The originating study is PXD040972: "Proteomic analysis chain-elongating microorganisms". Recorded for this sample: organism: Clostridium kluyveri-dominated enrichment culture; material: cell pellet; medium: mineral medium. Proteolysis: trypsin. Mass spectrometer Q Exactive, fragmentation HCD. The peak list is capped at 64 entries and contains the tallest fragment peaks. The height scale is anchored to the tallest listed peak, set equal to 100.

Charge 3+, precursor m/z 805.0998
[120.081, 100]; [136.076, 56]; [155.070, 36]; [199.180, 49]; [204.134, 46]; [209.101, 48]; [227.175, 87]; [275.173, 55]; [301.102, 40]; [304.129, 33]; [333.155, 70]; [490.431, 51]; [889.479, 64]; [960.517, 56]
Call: LILPNEAISSLGNMAAIADMLAGK
Est. probability: 60%
Alternative assignments: -
Fragment assignments:
| m/z | ion |
|---|---|
| 227.175 | b2 |
| 889.479 | y9 |
| 960.517 | y10 |
| 275.173 | y3 |
| 199.180 | a2 |
| 204.134 | y2 |